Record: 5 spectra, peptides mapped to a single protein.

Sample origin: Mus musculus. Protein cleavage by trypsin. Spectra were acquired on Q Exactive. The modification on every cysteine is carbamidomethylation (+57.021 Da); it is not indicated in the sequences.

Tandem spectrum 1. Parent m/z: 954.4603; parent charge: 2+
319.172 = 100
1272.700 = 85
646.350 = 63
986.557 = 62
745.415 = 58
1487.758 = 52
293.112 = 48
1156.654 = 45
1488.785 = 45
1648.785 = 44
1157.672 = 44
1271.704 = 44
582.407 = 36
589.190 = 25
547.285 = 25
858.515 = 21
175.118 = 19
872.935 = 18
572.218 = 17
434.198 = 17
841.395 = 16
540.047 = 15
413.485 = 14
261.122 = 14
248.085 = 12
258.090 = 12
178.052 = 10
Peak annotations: 175.118 [y1+]; 258.090 [internal PC]; 261.122 [b2+]; 319.172 [y3+]; 434.198 [y4+]; 547.285 [y5+]; 589.190 [internal PCSED]; 646.350 [y6+]; 745.415 [y7+]; 858.515 [y8+]; 872.935 [y16++]; 986.557 [y9+]; 1156.654 [y11+]; 1271.704 [y12+]; 1487.758 [y14+]
Top hit: YPCSEDGIQIVVIDGSR
Probability correct: 99%

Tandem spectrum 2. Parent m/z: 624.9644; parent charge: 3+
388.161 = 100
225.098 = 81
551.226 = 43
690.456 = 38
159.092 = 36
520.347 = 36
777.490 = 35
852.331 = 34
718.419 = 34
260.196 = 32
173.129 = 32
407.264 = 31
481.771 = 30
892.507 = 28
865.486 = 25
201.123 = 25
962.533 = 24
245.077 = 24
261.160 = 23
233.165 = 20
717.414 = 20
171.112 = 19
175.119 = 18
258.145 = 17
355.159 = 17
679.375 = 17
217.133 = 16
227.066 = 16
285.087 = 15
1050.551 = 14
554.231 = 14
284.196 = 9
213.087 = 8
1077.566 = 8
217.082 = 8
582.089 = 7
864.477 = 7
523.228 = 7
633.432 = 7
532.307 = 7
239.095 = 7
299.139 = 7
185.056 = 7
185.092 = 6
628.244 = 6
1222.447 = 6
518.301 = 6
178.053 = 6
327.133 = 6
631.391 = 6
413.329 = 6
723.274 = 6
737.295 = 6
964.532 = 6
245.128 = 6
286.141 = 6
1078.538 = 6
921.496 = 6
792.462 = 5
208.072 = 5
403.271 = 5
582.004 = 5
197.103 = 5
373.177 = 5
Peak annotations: 159.092 [immonium W]; 171.112 [internal GL]; 197.103 [a2+]; 217.082 [internal DE-CO]; 225.098 [b2+]; 227.066 [internal DE-H2O]; 233.165 [internal LF-CO]; 245.077 [internal DE]; 258.145 [internal SGL]; 260.196 [y2+]; 261.160 [internal LF]; 284.196 [internal GLL]; 299.139 [internal YY-CO]; 327.133 [internal YY]; 388.161 [b3+]; 407.264 [y3+]; 520.347 [y4+]; 523.228 [a4+]; 551.226 [b4+]; 633.432 [y5+]; 690.456 [y6+]; 737.295 [b5+]; 777.490 [y7+]; 852.331 [b6+]; 892.507 [y8+]; 1222.447 [b10-H2O+]
Top hit: SHYYWDEDSGLLFLK
Probability correct: 99%

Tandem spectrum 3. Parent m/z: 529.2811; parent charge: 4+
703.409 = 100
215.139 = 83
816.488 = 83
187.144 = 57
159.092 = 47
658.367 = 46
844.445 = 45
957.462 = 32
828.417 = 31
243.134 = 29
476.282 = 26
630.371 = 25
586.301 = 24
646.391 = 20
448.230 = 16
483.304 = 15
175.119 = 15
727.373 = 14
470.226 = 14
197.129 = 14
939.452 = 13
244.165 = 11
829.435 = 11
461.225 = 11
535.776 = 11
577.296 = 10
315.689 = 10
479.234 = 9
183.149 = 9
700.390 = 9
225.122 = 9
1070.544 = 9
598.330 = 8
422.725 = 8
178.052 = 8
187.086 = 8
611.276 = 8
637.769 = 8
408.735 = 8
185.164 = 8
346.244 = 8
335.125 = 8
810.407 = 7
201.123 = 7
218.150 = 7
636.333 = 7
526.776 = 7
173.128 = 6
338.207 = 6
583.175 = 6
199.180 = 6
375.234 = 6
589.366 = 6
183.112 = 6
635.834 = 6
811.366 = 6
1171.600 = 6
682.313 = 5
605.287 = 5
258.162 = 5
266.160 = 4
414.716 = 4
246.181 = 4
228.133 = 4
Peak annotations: 159.092 [immonium W]; 187.144 [internal TL-CO]; 197.129 [internal TL-H2O]; 201.123 [y2-NH3+]; 215.139 [internal TL]; 218.150 [y2+]; 225.122 [internal LE-H2O]; 243.134 [internal LE]; 266.160 [internal HK]; 346.244 [y3+]; 414.716 [y7++]; 422.725 [b7++]; 448.230 [b4+]; 470.226 [y8-H2O++]; 479.234 [y8++]; 483.304 [y4+]; 526.776 [y9-H2O++]; 535.776 [y9++]; 577.296 [y10-H2O++]; 586.301 [y10++]; 598.330 [y5+]; 630.371 [a6+]; 635.834 [y11++]; 636.333 [y11++ 13C]; 658.367 [b6+]; 727.373 [y6+]; 810.407 [y7-H2O+]; 828.417 [y7+]; 844.445 [b7+]; 939.452 [y8-H2O+]; 957.462 [y8+]; 1070.544 [y9+]; 1171.600 [y10+]
Top hit: GSFRPIWVTLETEDHKAK
Probability correct: 99%

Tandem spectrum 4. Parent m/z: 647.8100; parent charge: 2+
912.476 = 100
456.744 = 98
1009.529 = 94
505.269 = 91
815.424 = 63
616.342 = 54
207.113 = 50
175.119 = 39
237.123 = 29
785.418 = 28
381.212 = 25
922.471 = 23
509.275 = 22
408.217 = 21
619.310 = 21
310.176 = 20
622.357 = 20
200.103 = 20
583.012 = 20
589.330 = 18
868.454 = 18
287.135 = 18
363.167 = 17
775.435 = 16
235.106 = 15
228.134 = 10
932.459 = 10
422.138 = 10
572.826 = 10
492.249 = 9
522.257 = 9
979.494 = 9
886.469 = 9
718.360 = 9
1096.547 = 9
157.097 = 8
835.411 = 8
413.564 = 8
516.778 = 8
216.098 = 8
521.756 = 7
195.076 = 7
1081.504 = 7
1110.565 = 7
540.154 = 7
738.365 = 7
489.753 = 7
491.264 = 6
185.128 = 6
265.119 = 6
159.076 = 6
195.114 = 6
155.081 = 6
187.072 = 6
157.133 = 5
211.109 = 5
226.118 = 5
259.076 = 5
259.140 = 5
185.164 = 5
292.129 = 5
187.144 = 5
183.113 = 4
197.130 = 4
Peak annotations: 207.113 [a2+]; 235.106 [b2+]; 310.176 [y2+]; 363.167 [b3+]; 381.212 [y3+]; 491.264 [y4-H2O+]; 492.249 [y4-NH3+]; 509.275 [y4+]; 622.357 [y5+]; 785.418 [y6+]; 868.454 [y7-CH4SO+]; 932.459 [y7+]
Top hit: YAQM[Oxidation]YIQAYK
Probability correct: 99%
Probably mixed in: AGASPPPVSELDR/2 at m/z 648.33, with 175.119 [y1+]; 200.103 [b3+]; 287.135 [b4+]; 815.424 [y7+]; 912.476 [y8+]; 1009.529 [y9+]

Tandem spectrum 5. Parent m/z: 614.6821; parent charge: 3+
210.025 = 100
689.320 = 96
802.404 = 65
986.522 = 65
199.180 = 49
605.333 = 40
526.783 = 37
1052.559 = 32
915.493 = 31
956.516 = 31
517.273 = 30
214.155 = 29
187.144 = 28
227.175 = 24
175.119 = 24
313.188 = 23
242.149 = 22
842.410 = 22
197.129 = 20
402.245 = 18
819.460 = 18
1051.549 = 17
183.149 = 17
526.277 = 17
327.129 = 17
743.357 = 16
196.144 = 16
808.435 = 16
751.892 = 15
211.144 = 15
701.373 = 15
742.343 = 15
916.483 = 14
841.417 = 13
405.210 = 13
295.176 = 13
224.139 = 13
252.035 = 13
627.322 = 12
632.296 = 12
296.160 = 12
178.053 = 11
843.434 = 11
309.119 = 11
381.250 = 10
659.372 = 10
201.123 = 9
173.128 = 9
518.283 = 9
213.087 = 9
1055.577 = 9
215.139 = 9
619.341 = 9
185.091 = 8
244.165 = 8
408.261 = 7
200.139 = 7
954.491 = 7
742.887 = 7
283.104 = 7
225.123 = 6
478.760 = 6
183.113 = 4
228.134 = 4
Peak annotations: 199.180 [a2+]; 227.175 [b2+]; 405.210 [y5+]; 478.760 [y10++]; 605.333 [y13-H2O++]; 619.341 [y7+]; 701.373 [y15++]; 742.887 [y16-H2O++]; 751.892 [y16++]; 808.435 [y17++]; 819.460 [y9+]; 956.516 [y10+]; 1055.577 [y11+]
Top hit: LLLTSSATVHSITISGGGK
Probability correct: 99%

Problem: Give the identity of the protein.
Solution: Cell migration-inducing and hyaluronan-binding protein (Cemip, Q8BI06).

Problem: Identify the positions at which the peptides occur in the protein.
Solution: LLLTSSATVHSITISGGGK (64-82), YAQMYIQAYK (1001-1010), SHYYWDEDSGLLFLK (1127-1141), YPCSEDGIQIVVIDGSR (1239-1255), GSFRPIWVTLETEDHKAK (1329-1346).

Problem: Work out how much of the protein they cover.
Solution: 6% (79 of 1361 residues).